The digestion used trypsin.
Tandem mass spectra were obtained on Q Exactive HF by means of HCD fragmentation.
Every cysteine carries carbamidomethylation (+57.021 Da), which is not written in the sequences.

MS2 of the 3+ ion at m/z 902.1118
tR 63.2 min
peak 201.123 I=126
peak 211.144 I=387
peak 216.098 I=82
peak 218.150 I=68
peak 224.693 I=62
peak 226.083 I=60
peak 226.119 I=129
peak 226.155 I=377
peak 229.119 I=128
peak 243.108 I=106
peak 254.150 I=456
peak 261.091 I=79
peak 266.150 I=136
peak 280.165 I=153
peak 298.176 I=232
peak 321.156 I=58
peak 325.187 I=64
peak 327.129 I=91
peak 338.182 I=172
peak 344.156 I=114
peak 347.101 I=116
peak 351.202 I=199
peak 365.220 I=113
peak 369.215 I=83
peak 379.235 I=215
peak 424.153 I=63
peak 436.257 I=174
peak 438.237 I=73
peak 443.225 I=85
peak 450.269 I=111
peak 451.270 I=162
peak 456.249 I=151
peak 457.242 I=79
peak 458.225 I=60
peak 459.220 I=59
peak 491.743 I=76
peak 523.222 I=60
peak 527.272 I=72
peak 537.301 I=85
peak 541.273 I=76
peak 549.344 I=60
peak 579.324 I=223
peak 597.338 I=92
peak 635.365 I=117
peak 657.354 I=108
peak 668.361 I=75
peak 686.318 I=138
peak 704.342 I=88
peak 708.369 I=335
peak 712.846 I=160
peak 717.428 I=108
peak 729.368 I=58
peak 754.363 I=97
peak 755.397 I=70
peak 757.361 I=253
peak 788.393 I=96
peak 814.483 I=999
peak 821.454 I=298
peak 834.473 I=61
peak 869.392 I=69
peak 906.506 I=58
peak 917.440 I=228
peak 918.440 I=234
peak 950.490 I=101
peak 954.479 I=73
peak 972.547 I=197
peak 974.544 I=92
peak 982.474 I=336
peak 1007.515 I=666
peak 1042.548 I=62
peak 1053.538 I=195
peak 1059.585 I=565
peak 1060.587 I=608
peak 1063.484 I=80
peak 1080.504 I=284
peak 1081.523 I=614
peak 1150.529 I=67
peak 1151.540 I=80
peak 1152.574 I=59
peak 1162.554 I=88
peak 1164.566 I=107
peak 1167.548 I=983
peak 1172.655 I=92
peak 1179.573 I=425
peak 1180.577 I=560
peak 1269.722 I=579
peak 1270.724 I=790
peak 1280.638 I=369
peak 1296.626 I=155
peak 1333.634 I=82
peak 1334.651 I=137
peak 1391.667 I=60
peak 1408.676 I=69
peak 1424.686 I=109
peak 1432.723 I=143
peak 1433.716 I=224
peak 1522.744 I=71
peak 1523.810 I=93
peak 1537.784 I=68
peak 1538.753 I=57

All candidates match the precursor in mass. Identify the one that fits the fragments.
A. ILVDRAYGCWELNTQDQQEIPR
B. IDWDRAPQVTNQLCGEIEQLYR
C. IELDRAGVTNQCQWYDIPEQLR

It's B: IDWDRAPQVTNQLCGEIEQLYR.

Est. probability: 99%
Peak annotations: {"y2": 338.18, "y3": 451.27, "y4": 579.32, "y5": 708.37, "y6": 821.45, "y7": 950.49, "y8": 1007.52, "y9": 1167.55, "y10": 1280.64, "y11": 1408.68, "y12": 1522.74, "b2": 229.12, "b5": 686.32, "b6": 757.36, "b8": 982.47, "b8^2": 491.74, "b9": 1081.52, "b9^2": 541.27, "b11": 1296.63, "b12": 1424.69, "b12^2": 712.85, "b13": 1537.78, "b18^2": 1063.48, "y2-NH3": 321.16, "y9-NH3": 1150.53, "y11-NH3": 1391.67, "y15-NH3^2": 917.44, "b10-H2O": 1164.57, "b12-NH3^2": 704.34, "b15-NH3^2": 869.39, "a2": 201.12, "a6": 729.37, "a8": 954.48, "int. PQV": 325.19, "int. TNQ": 344.16, "int. CGE": 347.10, "int. TNQL": 457.24, "y9-NH3 13C": 1151.54}
Likely co-fragmented peptide: KANETIMEYVPGVPISASPPAIAFAK/3 at m/z 901.15, with y2 218.15, y3 365.22, y4 436.26, b4 443.23, b6 657.35, y7 717.43, b7 788.39, y8 814.48, y10 972.55, y11 1059.59, b9 1080.50, b10 1179.57, y13 1269.72